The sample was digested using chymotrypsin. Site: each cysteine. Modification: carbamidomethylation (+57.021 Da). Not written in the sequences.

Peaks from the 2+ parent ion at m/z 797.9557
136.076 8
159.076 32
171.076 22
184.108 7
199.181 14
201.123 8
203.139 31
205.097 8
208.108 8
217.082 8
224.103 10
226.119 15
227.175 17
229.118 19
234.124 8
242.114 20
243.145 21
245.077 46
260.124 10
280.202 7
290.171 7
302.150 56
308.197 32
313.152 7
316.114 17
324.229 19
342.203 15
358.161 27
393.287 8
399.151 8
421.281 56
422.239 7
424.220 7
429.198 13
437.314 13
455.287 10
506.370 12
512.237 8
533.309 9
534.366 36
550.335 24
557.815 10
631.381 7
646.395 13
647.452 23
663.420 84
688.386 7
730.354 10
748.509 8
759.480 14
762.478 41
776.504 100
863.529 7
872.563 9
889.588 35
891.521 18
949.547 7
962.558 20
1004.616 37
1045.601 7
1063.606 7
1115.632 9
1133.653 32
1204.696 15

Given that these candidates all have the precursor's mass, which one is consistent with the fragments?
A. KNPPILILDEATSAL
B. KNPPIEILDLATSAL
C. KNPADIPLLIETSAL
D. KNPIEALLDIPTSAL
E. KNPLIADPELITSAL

A

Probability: 0.99
What each peak is: 203.14 (y2+); 226.12 (b2-NH3+); 242.11 (int(ATS-H2O)); 243.15 (b2+); 260.12 (int(ATS)); 290.17 (y3+); 308.20 (int(PPI)); 316.11 (int(DEA)); 324.23 (int(PIL)); 342.20 (int(ILD)); 358.16 (int(LDE)); 421.28 (int(PPIL)); 422.24 (int(NPPI)); 429.20 (int(LDEA)); 437.31 (int(PILI)); 455.29 (int(LILD)); 533.31 (b5-NH3+); 534.37 (int(PPILI)); 550.34 (b5+); 646.40 (b6-NH3+); 647.45 (int(PPILIL)); 663.42 (b6+); 748.51 (a7+); 759.48 (b7-NH3+); 776.50 (b7+); 872.56 (b8-NH3+); 889.59 (b8+); 1004.62 (b9+); 1133.65 (b10+); 1204.70 (b11+)